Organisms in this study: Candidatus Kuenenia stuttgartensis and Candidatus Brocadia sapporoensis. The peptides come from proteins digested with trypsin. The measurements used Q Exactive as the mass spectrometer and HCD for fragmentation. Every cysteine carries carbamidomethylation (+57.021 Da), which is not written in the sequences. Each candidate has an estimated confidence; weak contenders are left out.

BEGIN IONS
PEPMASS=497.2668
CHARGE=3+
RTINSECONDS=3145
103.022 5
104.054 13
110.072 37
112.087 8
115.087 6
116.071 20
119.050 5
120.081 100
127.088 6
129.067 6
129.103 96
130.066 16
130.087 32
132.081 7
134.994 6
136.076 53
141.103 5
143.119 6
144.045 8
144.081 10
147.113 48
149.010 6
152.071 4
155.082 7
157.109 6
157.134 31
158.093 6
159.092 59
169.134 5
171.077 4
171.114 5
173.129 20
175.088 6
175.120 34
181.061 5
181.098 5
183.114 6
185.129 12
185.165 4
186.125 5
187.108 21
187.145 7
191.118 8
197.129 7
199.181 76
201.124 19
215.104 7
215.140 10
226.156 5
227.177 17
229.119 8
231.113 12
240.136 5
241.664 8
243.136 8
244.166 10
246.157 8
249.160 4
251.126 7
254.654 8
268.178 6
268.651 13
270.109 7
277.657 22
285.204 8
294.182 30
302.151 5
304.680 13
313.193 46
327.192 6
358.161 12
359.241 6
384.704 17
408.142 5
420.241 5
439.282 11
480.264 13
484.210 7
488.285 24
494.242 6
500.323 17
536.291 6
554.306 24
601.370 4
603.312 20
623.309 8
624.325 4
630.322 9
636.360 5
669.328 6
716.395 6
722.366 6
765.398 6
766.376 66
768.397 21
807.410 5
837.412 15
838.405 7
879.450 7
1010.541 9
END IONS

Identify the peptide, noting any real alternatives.
1. RKPGDVDVE(me)WFK (85%)

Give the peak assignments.
147.113  y1
294.182  y2
480.264  y3
623.309  y4
837.412  y6
285.204  b2
439.282  b4
554.306  b5
277.657  b5^2+
327.192  b6^2+
768.397  b7
384.704  b7^2+
1010.541  b9
129.103  y1-H2O
130.087  y1-NH3
268.178  b2-NH3
536.291  b5-H2O
268.651  b5-H2O^2+
270.109  int(PGD)
358.161  int(DVE(me))
112.087  imm(R-NH3)
120.081  imm(F)
159.092  imm(W)

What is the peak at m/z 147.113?
Peak m/z 147.113 -> y1: the last residue (K), charge 1+.

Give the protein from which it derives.
Hydroxylamine oxidoreductase (hao, Q1PX48, Kuenenia stuttgartiensis), residues 507 to 518 (shared; other genes: 1).

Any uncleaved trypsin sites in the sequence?
1; cleavage was missed after R1.

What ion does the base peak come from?
The signal at m/z 120.081 corresponds to imm(F), namely the immonium ion of phenylalanine.